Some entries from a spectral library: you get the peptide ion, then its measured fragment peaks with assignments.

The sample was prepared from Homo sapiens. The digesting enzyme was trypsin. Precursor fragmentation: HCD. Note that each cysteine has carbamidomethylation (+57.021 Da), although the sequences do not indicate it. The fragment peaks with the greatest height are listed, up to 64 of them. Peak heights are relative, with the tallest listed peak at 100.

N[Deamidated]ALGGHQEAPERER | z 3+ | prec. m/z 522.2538
113.072 1%, 129.103 2%, 141.066 4%, 149.045 2%, 157.133 2%,
159.077 22% (a2), 159.089 1%, 167.056 7%, 168.056 2%, 169.052 2%,
175.119 5% (y1), 187.071 13% (b2), 224.064 1%, 239.094 2%, 240.097 2%,
255.133 6%, 282.053 1%, 283.050 1%, 284.009 3%, 299.061 11%,
300.062 16%, 301.060 24%, 303.058 3%, 332.194 1%, 343.682 1% (y5 2+),
346.975 1%, 347.975 2%, 361.028 1%, 362.028 2%, 379.201 12% (y6 2+),
384.525 5%, 403.531 5%, 416.040 2%, 417.035 6%, 418.034 13%,
422.537 16% (y11 3+), 428.703 1%, 428.855 1%, 443.723 2% (y7 2+), 453.978 1%,
460.232 37% (y12 3+), 460.629 1%, 465.956 1%, 479.969 2%, 483.911 10% (y13 3+),
506.996 1%, 507.753 7% (y8 2+), 509.209 1%, 516.249 7% (prec-H2O 3+), 568.270 1%,
576.278 12% (y9 2+), 604.791 21% (y10 2+), 624.793 6% (y11-NH3 2+), 633.302 100% (y11 2+), 669.334 1% (y5-NH3),
681.334 4% (y12-NH3 2+), 689.846 42% (y12 2+), 689.968 1%, 691.318 2%, 725.362 3% (y13 2+),
808.351 1% (b8), 869.409 1% (y7-NH3), 884.542 1%, 1362.502 1%
P(correct): 99%

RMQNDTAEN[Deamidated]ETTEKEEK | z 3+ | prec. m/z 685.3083
102.056 9% (immonium E), 129.102 11% (y1-H2O), 130.086 3% (y1-NH3), 147.113 5% (y1), 167.056 8%,
188.070 16%, 189.088 3%, 201.087 4%, 205.098 23%, 221.085 4%,
225.043 14%, 239.094 27%, 245.077 11%, 258.146 10% (y2-H2O), 276.157 14% (y2),
295.105 3%, 299.062 15%, 341.015 6%, 355.070 52%, 357.065 12%,
359.029 86%, 361.026 14%, 364.661 8% (b6-H2O 2+), 373.667 3% (b6 2+), 400.181 9% (b7-H2O 2+),
416.208 3% (b3), 429.089 100%, 431.086 31%, 432.721 8% (y7 2+), 446.186 3%,
447.101 4%, 488.232 7% (y8-H2O 2+), 497.242 11% (y8 2+), 530.252 4% (b4), 533.295 9% (y4),
554.760 8% (y9 2+), 586.746 9% (b10-H2O 2+), 587.256 3%, 617.277 3%, 635.741 9%,
636.736 3%, 645.278 16% (b5), 646.269 3% (b11 2+), 662.335 3% (y5), 673.312 3%,
679.303 11% (prec-H2O 3+), 728.318 4% (b6-H2O), 746.325 15% (b6), 763.387 15% (y6), 817.357 19% (b7),
818.370 10%, 864.426 14% (y7), 889.873 12% (b15 2+), 946.402 14% (b8), 954.397 6% (b16 2+),
993.474 12% (y8), 1061.434 18% (b9), 1062.423 10%, 1108.503 15% (y9), 1190.463 4% (b10),
1191.480 4%, 1237.552 8% (y10), 1238.539 4%, 1308.564 3% (y11)
P(correct): 99%